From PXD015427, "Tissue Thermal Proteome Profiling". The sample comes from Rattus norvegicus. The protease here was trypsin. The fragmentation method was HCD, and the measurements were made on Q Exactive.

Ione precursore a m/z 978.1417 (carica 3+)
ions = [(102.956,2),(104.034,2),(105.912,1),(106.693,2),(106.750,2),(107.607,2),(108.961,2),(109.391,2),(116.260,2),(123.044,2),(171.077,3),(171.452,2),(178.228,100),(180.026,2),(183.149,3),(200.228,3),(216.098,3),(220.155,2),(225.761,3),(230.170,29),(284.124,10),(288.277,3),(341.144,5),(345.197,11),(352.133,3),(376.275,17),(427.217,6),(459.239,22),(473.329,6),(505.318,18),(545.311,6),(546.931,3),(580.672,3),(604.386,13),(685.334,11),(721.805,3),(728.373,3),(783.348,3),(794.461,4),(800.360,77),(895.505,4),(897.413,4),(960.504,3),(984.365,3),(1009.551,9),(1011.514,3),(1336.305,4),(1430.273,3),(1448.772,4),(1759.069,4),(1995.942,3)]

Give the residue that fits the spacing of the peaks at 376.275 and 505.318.
The spacing of 129.043 matches glutamate (E), whose residue mass is 129.043.

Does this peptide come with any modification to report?
Yes. Reportable: a TMT 6/10/11-plex tag on the N-terminus, oxidation to kynurenine on W19 and a TMT 6/10/11-plex tag on K22.

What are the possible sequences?
[+229.1629]-DNPEDPLTDEEPADGVNTW[+3.9949]VEK[+229.1629]
Assignment confidence: 0.90

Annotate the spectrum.
216.098  int NT
230.170  whole tag
284.124  int PAD
341.144  int NPE
345.197  b1
376.275  y1
427.217  int DPLT
459.239  b2
505.318  y2
604.386  y3
685.334  b4
794.461  y4
800.360  b5
895.505  y5
897.413  b6
1009.551  y6

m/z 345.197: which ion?
The peak at m/z 345.197 belongs to b1, i.e. the first residue (D), charge 1+.

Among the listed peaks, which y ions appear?
y1, y2, y3, y4, y5 and y6.

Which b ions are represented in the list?
b1, b2, b4, b5 and b6.